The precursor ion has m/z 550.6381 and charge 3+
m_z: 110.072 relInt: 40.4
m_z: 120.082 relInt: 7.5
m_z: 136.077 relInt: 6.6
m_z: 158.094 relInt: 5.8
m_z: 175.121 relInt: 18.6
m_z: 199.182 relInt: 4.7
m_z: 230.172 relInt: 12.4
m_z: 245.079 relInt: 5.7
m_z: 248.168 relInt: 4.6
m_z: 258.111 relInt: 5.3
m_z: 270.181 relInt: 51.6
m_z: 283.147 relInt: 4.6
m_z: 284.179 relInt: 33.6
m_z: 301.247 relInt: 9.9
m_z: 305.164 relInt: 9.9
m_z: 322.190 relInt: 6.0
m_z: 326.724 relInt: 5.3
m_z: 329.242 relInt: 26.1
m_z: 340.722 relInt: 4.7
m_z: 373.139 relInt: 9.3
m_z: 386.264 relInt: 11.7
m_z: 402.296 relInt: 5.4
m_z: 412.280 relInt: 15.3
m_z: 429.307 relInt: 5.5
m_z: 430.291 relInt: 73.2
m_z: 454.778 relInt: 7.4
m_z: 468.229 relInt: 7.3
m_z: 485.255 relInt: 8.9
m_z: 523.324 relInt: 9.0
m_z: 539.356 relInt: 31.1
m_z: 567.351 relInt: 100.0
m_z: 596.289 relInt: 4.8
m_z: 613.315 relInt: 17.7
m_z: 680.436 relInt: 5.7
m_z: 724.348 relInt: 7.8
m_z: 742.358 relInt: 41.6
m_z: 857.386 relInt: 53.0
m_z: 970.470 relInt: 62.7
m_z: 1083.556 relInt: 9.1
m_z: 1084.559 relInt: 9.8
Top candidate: (+229.16)-VTHILDEQYFR
Confidence: confident, 99%
PTMs: a TMT 6/10/11-plex tag on the N-terminus
Elemental formula: C73[13C]4H117N18[15N]O21
Theoretical neutral mass: 1648.8776 Da
Precursor error: +9.0 ppm
Intensity explained: 87%
Protein: Putative pyruvate, phosphate dikinase regulatory protein (Dhaf_4252, B8FUI8)
Measured neutral mass: 1648.892 Da
Fragment ions:
110.072 → H immonium
120.082 → F immonium
136.077 → Y immonium
158.094 → y1-NH3
175.121 → y1
230.172 → cleaved tag
245.079 → internal-DE
258.111 → internal-EQ
284.179 → b3 2+
301.247 → a1
305.164 → y2-NH3
322.190 → y2
329.242 → b1
340.722 → b4 2+
373.139 → internal-DEQ
402.296 → a2
412.280 → b2-H2O
430.291 → b2
454.778 → b6 2+
468.229 → y3-NH3
485.255 → y3
539.356 → a3
567.351 → b3
596.289 → y4-NH3
613.315 → y4
680.436 → b4
724.348 → y5-H2O
742.358 → y5
857.386 → y6
970.470 → y7
1083.556 → y8
1084.559 → y8 M+1

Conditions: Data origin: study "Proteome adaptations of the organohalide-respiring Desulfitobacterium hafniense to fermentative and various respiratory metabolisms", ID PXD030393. Origin (species): Desulfitobacterium hafniense DCB-2. Sample conditions: strain: DCB-2; material: cells; extract: OFF-Gel peptide fraction; fraction: 05. Enzyme: trypsin. The measurements used Orbitrap Fusion Lumos as the mass spectrometer and HCD for fragmentation.